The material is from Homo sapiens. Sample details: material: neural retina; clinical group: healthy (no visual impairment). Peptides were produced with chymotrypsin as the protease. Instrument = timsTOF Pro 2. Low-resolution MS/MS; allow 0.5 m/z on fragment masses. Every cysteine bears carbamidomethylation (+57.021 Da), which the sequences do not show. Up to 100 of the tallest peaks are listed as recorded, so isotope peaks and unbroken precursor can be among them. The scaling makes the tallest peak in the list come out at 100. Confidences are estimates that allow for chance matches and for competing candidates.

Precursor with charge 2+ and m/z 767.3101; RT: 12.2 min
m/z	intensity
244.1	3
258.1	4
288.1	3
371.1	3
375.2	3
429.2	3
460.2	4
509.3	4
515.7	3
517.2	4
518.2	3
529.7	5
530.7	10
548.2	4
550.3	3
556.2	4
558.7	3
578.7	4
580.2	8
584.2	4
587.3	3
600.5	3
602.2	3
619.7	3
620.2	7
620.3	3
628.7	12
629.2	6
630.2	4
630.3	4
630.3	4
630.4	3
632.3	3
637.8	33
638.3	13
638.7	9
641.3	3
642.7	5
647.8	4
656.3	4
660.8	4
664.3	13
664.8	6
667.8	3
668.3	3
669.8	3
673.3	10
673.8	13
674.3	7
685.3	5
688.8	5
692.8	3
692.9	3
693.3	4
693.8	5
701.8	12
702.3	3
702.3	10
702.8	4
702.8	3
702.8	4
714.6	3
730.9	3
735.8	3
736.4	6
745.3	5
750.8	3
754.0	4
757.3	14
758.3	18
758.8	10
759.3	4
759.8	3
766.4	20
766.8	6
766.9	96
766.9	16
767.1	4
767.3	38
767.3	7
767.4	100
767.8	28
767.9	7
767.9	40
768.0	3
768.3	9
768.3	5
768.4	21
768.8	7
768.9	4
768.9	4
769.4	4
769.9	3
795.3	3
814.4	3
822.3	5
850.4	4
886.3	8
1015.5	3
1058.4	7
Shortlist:
* TM(ox)HQDQEGDTDAGL 98%
Mods: oxidation on M2
Error: +0.5 ppm
Share of listed intensity explained: 13%
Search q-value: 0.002
Source protein: Microtubule-associated protein tau (MAPT, P10636)
Location: 30-43
Organism: Homo sapiens
Order not shown by the fragments: T1-D5, G8-D9
Peak identities: y4 375.2, b5 629.2, b11^2 637.8, b12^2 673.3, b13^2 701.8, b6 757.3, precursor-H2O^2 758.3, b7 886.3, b9 1058.4